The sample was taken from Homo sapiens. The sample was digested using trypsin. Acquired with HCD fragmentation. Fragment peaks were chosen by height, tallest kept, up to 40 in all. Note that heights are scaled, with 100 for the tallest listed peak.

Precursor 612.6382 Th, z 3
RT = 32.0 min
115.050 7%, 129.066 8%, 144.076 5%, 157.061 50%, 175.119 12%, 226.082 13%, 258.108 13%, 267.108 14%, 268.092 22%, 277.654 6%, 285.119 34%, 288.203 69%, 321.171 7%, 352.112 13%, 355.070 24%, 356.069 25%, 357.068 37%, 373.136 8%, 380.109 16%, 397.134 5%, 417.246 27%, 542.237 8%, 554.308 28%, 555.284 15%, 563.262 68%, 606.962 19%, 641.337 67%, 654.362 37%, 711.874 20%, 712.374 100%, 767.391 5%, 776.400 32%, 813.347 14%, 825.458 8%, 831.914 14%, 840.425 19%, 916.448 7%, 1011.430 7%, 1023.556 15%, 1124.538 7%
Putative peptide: (ac)-NQEDQRPTIASHELR
Estimated probability: 99%
Molecular formula: C75H122N26O28
Theoretical neutral mass: 1834.8922 Da
Precursor error: +0.3 ppm
Cleavages seen: 12 of 14
Source protein: Regulator of G-protein signaling 20 (RGS20, O76081)
Location: 225-239
Organism: Homo sapiens
Order not fixed by the main ion series: Q5-R6, P7-T8
Peak labels:
115.050 7% <n/a>, 129.066 8% <a1>, 144.076 5% <n/a>, 157.061 50% <b1>, 175.119 12% <y1>, 226.082 13% <n/a>, 258.108 13% <internal QE>, 267.108 14% <b2-H2O>, 268.092 22% <b2-NH3>, 277.654 6% <y4^2+>, 285.119 34% <b2>, 288.203 69% <y2>, 321.171 7% <y5^2+>, 352.112 13% <n/a>, 355.070 24% <n/a>, 356.069 25% <n/a>, 357.068 37% <n/a>, 373.136 8% <internal QED>, 380.109 16% <n/a>, 397.134 5% <b3-NH3>, 417.246 27% <y3>, 542.237 8% <n/a>, 554.308 28% <y4>, 555.284 15% <n/a>, 563.262 68% <n/a>, 606.962 19% <parent-NH3^3+>, 641.337 67% <y5>, 654.362 37% <y11^2+>, 711.874 20% <y12^2+>, 712.374 100% <y6>, 767.391 5% <y13-H2O^2+>, 776.400 32% <y13^2+>, 813.347 14% <b6>, 825.458 8% <y7>, 831.914 14% <y14-NH3^2+>, 840.425 19% <y14^2+>, 916.448 7% <n/a>, 1011.430 7% <n/a>, 1023.556 15% <y9>, 1124.538 7% <b9>